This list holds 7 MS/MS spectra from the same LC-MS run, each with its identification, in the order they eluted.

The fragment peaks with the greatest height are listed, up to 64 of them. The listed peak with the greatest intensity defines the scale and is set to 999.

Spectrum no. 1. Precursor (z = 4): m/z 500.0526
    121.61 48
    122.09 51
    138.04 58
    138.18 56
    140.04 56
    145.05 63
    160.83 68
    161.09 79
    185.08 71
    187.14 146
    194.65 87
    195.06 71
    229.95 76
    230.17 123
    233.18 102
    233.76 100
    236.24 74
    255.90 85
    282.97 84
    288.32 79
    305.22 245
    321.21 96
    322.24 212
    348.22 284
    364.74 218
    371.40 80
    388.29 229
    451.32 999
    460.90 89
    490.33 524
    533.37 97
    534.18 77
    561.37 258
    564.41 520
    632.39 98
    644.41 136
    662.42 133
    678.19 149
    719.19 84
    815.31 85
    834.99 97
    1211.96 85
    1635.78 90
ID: GK(tmtpro)ATISNDGATILK(tmtpro)
Est. probability: 90%
Residues the ladder does not order: G1-K2, I5-I12
What each peak is:
    121.61 48 "unknown"
    122.09 51 "unknown"
    138.04 58 "unknown"
    138.18 56 "unknown"
    140.04 56 "unknown"
    145.05 63 "unknown"
    160.83 68 "unknown"
    161.09 79 "unknown"
    185.08 71 "unknown"
    187.14 146 "unknown"
    194.65 87 "unknown"
    195.06 71 "unknown"
    229.95 76 "unknown"
    230.17 123 "unknown"
    233.18 102 "unknown"
    233.76 100 "unknown"
    236.24 74 "unknown"
    255.90 85 "unknown"
    282.97 84 "unknown"
    288.32 79 "unknown"
    305.22 245 "cleaved tag"
    321.21 96 "unknown"
    322.24 212 "unknown"
    348.22 284 "unknown"
    364.74 218 "unknown"
    371.40 80 "unknown"
    388.29 229 "unknown"
    451.32 999 "y1"
    460.90 89 "unknown"
    490.33 524 "b2"
    533.37 97 "a3"
    534.18 77 "unknown"
    561.37 258 "b3"
    564.41 520 "y2"
    632.39 98 "unknown"
    644.41 136 "b4-18"
    662.42 133 "b4"
    678.19 149 "unknown"
    719.19 84 "unknown"
    815.31 85 "unknown"
    834.99 97 "unknown"
    1211.96 85 "unknown"
    1635.78 90 "unknown"

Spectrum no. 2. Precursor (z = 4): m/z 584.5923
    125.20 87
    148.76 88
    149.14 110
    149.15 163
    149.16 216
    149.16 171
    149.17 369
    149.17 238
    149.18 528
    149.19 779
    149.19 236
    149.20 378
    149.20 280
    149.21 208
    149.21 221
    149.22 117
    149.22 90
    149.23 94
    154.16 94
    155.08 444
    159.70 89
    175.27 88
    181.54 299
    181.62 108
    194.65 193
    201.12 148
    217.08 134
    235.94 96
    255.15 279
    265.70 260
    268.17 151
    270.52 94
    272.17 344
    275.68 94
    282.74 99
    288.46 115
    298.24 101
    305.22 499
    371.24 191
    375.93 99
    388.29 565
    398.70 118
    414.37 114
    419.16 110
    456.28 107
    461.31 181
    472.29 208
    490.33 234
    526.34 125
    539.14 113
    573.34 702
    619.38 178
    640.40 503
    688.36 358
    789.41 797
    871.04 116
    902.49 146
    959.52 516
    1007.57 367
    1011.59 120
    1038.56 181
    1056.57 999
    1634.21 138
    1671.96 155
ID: K(tmtpro)GEK(tmtpro)DIPGLTDTTVPR
Est. probability: 85%
Alternative assignments: (tmtpro)-KGEK(tmtpro)DIPGLTDTTVPR [15%]
The site of the modification is ambiguous.
Residues the ladder does not order: K1-G2, D5-I6, P15-R16
What each peak is (best match):
    125.20 87 "unknown"
    148.76 88 "unknown"
    149.14 110 "unknown"
    149.15 163 "unknown"
    149.16 216 "unknown"
    149.16 171 "unknown"
    149.17 369 "unknown"
    149.17 238 "unknown"
    149.18 528 "unknown"
    149.19 779 "unknown"
    149.19 236 "unknown"
    149.20 378 "unknown"
    149.20 280 "unknown"
    149.21 208 "unknown"
    149.21 221 "unknown"
    149.22 117 "unknown"
    149.22 90 "unknown"
    149.23 94 "unknown"
    154.16 94 "unknown"
    155.08 444 "unknown"
    159.70 89 "unknown"
    175.27 88 "unknown"
    181.54 299 "unknown"
    181.62 108 "unknown"
    194.65 193 "unknown"
    201.12 148 "unknown"
    217.08 134 "unknown"
    235.94 96 "unknown"
    255.15 279 "y2-17"
    265.70 260 "unknown"
    268.17 151 "int(IPG)"
    270.52 94 "unknown"
    272.17 344 "y2"
    275.68 94 "unknown"
    282.74 99 "unknown"
    288.46 115 "unknown"
    298.24 101 "unknown"
    305.22 499 "cleaved tag"
    371.24 191 "y3"
    375.93 99 "unknown"
    388.29 565 "unknown"
    398.70 118 "unknown"
    414.37 114 "unknown"
    419.16 110 "unknown"
    456.28 107 "unknown"
    461.31 181 "unknown"
    472.29 208 "y4"
    490.33 234 "b2"
    526.34 125 "b4^2"
    539.14 113 "unknown"
    573.34 702 "y5"
    619.38 178 "b3"
    640.40 503 "b6^2"
    688.36 358 "y6"
    789.41 797 "y7"
    871.04 116 "unknown"
    902.49 146 "y8"
    959.52 516 "y9"
    1007.57 367 "unknown"
    1011.59 120 "unknown"
    1038.56 181 "y10-18"
    1056.57 999 "y10"
    1634.21 138 "unknown"
    1671.96 155 "unknown"

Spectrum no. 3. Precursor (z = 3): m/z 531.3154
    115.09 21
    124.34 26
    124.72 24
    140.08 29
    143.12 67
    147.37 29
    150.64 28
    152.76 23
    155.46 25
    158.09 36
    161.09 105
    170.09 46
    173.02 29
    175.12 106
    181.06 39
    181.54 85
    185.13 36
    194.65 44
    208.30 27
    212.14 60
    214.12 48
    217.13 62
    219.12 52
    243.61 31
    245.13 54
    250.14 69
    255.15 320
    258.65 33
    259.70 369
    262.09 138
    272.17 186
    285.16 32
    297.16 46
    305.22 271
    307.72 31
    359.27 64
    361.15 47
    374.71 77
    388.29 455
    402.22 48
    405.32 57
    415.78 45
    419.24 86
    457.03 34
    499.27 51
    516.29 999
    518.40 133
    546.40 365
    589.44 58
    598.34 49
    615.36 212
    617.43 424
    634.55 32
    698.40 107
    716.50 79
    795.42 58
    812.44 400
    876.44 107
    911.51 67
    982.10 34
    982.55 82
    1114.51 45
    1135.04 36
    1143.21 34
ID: K(tmtpro)LAVNM(ox)VPFPR
Est. probability: 95%
Residues the ladder does not order: K1-L2
What each peak is:
    115.09 21 "unknown"
    124.34 26 "unknown"
    124.72 24 "unknown"
    140.08 29 "unknown"
    143.12 67 "unknown"
    147.37 29 "unknown"
    150.64 28 "unknown"
    152.76 23 "unknown"
    155.46 25 "unknown"
    158.09 36 "y1-17"
    161.09 105 "unknown"
    170.09 46 "unknown"
    173.02 29 "unknown"
    175.12 106 "y1"
    181.06 39 "unknown"
    181.54 85 "unknown"
    185.13 36 "int(LA)"
    194.65 44 "unknown"
    208.30 27 "unknown"
    212.14 60 "unknown"
    214.12 48 "int(VN)"
    217.13 62 "int(PF-28)"
    219.12 52 "unknown"
    243.61 31 "unknown"
    245.13 54 "int(PF)"
    250.14 69 "y4-17^2"
    255.15 320 "y2-17"
    258.65 33 "y4^2"
    259.70 369 "unknown"
    262.09 138 "int(NM(ox))"
    272.17 186 "y2"
    285.16 32 "int(AVN)"
    297.16 46 "unknown"
    305.22 271 "cleaved tag"
    307.72 31 "unknown"
    359.27 64 "unknown"
    361.15 47 "int(VNM(ox))"
    374.71 77 "unknown"
    388.29 455 "unknown"
    402.22 48 "y3-17"
    405.32 57 "a1"
    415.78 45 "b5^2"
    419.24 86 "y3"
    457.03 34 "unknown"
    499.27 51 "y4-17"
    516.29 999 "y4"
    518.40 133 "a2"
    546.40 365 "b2"
    589.44 58 "a3"
    598.34 49 "y5-17"
    615.36 212 "y5"
    617.43 424 "b3"
    634.55 32 "unknown"
    698.40 107 "y6-64"
    716.50 79 "b4"
    795.42 58 "unknown"
    812.44 400 "y7-64"
    876.44 107 "y7"
    911.51 67 "y8-64"
    982.10 34 "unknown"
    982.55 82 "y9-64"
    1114.51 45 "unknown"
    1135.04 36 "unknown"
    1143.21 34 "unknown"

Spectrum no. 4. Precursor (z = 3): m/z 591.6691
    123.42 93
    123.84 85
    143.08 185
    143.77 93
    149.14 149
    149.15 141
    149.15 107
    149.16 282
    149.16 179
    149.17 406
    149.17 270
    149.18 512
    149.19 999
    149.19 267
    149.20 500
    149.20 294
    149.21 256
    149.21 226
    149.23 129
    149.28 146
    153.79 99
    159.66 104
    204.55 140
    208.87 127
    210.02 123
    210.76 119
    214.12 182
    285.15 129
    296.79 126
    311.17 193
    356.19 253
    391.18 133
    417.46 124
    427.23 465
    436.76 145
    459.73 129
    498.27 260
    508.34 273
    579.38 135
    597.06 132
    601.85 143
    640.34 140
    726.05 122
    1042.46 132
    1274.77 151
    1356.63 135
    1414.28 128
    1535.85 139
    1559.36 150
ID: AAAAAAAAAAAAAAAGAAGK(tmtpro)
Est. probability: 90%
Residues the ladder does not order: A10-A17, G19-K20
What each peak is:
    123.42 93 "unknown"
    123.84 85 "unknown"
    143.08 185 "b2"
    143.77 93 "unknown"
    149.14 149 "unknown"
    149.15 141 "unknown"
    149.15 107 "unknown"
    149.16 282 "unknown"
    149.16 179 "unknown"
    149.17 406 "unknown"
    149.17 270 "unknown"
    149.18 512 "unknown"
    149.19 999 "unknown"
    149.19 267 "unknown"
    149.20 500 "unknown"
    149.20 294 "unknown"
    149.21 256 "unknown"
    149.21 226 "unknown"
    149.23 129 "unknown"
    149.28 146 "unknown"
    153.79 99 "unknown"
    159.66 104 "unknown"
    204.55 140 "unknown"
    208.87 127 "unknown"
    210.02 123 "unknown"
    210.76 119 "unknown"
    214.12 182 "b3"
    285.15 129 "b4"
    296.79 126 "unknown"
    311.17 193 "unknown"
    356.19 253 "b5"
    391.18 133 "unknown"
    417.46 124 "unknown"
    427.23 465 "b6"
    436.76 145 "unknown"
    459.73 129 "unknown"
    498.27 260 "b7"
    508.34 273 "y2"
    579.38 135 "y3"
    597.06 132 "unknown"
    601.85 143 "unknown"
    640.34 140 "b9"
    726.05 122 "unknown"
    1042.46 132 "unknown"
    1274.77 151 "unknown"
    1356.63 135 "unknown"
    1414.28 128 "unknown"
    1535.85 139 "unknown"
    1559.36 150 "unknown"

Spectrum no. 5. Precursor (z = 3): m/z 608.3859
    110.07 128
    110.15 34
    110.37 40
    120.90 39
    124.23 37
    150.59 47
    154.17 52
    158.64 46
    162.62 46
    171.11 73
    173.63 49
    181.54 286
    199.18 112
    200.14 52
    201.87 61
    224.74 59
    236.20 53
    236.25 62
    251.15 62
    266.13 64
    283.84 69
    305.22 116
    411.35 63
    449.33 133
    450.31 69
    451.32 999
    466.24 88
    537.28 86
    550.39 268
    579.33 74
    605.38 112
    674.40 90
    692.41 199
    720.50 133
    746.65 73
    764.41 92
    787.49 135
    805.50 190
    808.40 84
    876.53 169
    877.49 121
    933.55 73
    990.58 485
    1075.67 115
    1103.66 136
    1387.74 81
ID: LLIHQSLAGGIIGVK(tmtpro)
Est. probability: 99%
Residues the ladder does not order: L1-Q5, I12-G13
What each peak is:
    110.07 128 "imm. H"
    110.15 34 "unknown"
    110.37 40 "unknown"
    120.90 39 "unknown"
    124.23 37 "unknown"
    150.59 47 "unknown"
    154.17 52 "unknown"
    158.64 46 "unknown"
    162.62 46 "unknown"
    171.11 73 "int(GI)"
    173.63 49 "unknown"
    181.54 286 "unknown"
    199.18 112 "a2"
    200.14 52 "unknown"
    201.87 61 "unknown"
    224.74 59 "unknown"
    236.20 53 "unknown"
    236.25 62 "unknown"
    251.15 62 "int(IH)"
    266.13 64 "int(HQ)"
    283.84 69 "unknown"
    305.22 116 "cleaved tag"
    411.35 63 "unknown"
    449.33 133 "unknown"
    450.31 69 "unknown"
    451.32 999 "y1"
    466.24 88 "int(IHQS)"
    537.28 86 "unknown"
    550.39 268 "y2"
    579.33 74 "unknown"
    605.38 112 "b5"
    674.40 90 "b6-18"
    692.41 199 "b6"
    720.50 133 "y4"
    746.65 73 "unknown"
    764.41 92 "unknown"
    787.49 135 "b7-18"
    805.50 190 "b7"
    808.40 84 "unknown"
    876.53 169 "b8"
    877.49 121 "unknown"
    933.55 73 "b9"
    990.58 485 "b10"
    1075.67 115 "a11"
    1103.66 136 "b11"
    1387.74 81 "unknown"

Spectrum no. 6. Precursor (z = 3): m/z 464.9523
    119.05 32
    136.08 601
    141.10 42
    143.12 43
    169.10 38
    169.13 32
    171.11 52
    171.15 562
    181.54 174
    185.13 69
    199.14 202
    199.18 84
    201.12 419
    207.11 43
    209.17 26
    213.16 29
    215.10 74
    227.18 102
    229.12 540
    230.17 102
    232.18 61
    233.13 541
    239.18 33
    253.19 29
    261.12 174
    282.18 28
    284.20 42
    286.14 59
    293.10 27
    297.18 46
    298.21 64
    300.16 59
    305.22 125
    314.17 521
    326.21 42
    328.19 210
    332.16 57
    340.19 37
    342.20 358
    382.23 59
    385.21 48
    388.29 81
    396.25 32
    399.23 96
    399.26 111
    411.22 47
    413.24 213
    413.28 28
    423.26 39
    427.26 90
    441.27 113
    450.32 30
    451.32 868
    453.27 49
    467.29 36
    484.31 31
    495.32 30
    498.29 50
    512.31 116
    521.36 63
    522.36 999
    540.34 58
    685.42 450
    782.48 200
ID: VVDLLAPYAK(tmtpro)
Est. probability: 99%
Residues the ladder does not order: none
What each peak is:
    119.05 32 "unknown"
    136.08 601 "imm. Y"
    141.10 42 "int(AP-28)"
    143.12 43 "unknown"
    169.10 38 "int(AP)"
    169.13 32 "unknown"
    171.11 52 "unknown"
    171.15 562 "a2"
    181.54 174 "unknown"
    185.13 69 "int(LA)"
    199.14 202 "b2"
    199.18 84 "int(LL-28)"
    201.12 419 "int(DL-28)"
    207.11 43 "unknown"
    209.17 26 "unknown"
    213.16 29 "unknown"
    215.10 74 "int(VD)"
    227.18 102 "int(LL)"
    229.12 540 "int(DL)"
    230.17 102 "unknown"
    232.18 61 "unknown"
    233.13 541 "int(PY-28)"
    239.18 33 "unknown"
    253.19 29 "unknown"
    261.12 174 "int(PY)"
    282.18 28 "int(LAP)"
    284.20 42 "unknown"
    286.14 59 "unknown"
    293.10 27 "unknown"
    297.18 46 "unknown"
    298.21 64 "int(LLA)"
    300.16 59 "unknown"
    305.22 125 "cleaved tag"
    314.17 521 "b3"
    326.21 42 "unknown"
    328.19 210 "int(VDL)"
    332.16 57 "int(APY)"
    340.19 37 "unknown"
    342.20 358 "int(DLL)"
    382.23 59 "unknown"
    385.21 48 "unknown"
    388.29 81 "unknown"
    396.25 32 "unknown"
    399.23 96 "unknown"
    399.26 111 "a4"
    411.22 47 "unknown"
    413.24 213 "int(DLLA)"
    413.28 28 "unknown"
    423.26 39 "unknown"
    427.26 90 "b4"
    441.27 113 "int(VDLL)"
    450.32 30 "unknown"
    451.32 868 "y1"
    453.27 49 "unknown"
    467.29 36 "unknown"
    484.31 31 "unknown"
    495.32 30 "unknown"
    498.29 50 "unknown"
    512.31 116 "unknown"
    521.36 63 "unknown"
    522.36 999 "y2"
    540.34 58 "b5"
    685.42 450 "y3"
    782.48 200 "y4"

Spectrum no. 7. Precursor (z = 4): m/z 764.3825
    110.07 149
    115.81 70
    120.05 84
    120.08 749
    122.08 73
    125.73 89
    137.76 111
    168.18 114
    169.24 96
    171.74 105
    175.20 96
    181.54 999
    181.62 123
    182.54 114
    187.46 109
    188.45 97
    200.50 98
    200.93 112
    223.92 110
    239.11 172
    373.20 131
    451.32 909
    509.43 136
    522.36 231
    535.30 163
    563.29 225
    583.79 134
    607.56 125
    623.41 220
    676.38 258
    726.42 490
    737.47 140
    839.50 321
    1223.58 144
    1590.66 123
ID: HTGPGILSM(ox)ANAGPNTNGSQFFICTAK(tmtpro)
Est. probability: 90%
Residues the ladder does not order: H1-T2, G3-I6, S8-A12, P14-F22
What each peak is:
    110.07 149 "imm. H"
    115.81 70 "unknown"
    120.05 84 "unknown"
    120.08 749 "imm. F"
    122.08 73 "unknown"
    125.73 89 "unknown"
    137.76 111 "unknown"
    168.18 114 "unknown"
    169.24 96 "unknown"
    171.74 105 "unknown"
    175.20 96 "unknown"
    181.54 999 "unknown"
    181.62 123 "unknown"
    182.54 114 "unknown"
    187.46 109 "unknown"
    188.45 97 "unknown"
    200.50 98 "unknown"
    200.93 112 "unknown"
    223.92 110 "unknown"
    239.11 172 "b2"
    373.20 131 "b8-18^2"
    451.32 909 "y1"
    509.43 136 "unknown"
    522.36 231 "y2"
    535.30 163 "a6"
    563.29 225 "b6"
    583.79 134 "b12^2"
    607.56 125 "unknown"
    623.41 220 "y3"
    676.38 258 "b7"
    726.42 490 "y4"
    737.47 140 "unknown"
    839.50 321 "y5"
    1223.58 144 "b13"
    1590.66 123 "unknown"

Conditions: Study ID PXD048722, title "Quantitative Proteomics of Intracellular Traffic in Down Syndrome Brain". In terms of species, the sample is from Mus musculus. The study asks whether chronic fluoxetine treatment in young adulthood changes the synaptic proteome of the cerebral cortex in the Ts65Dn Down syndrome mouse model compared with euploid littermates. Male trisomic and euploid mice received fluoxetine or water from 28 to 88 days of age (4 per group), and synaptic fractions were compared by multiplexed quantitative proteomics. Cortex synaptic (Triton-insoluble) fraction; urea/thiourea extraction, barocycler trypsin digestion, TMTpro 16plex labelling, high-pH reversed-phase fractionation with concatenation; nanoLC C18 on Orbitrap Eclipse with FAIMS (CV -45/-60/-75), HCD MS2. The sample: strain: Ts65Dn x B6C3F1 offspring; material: cerebral cortex synaptic fraction; extract: Triton-insoluble synaptic fraction. The enzyme used for digestion was trypsin.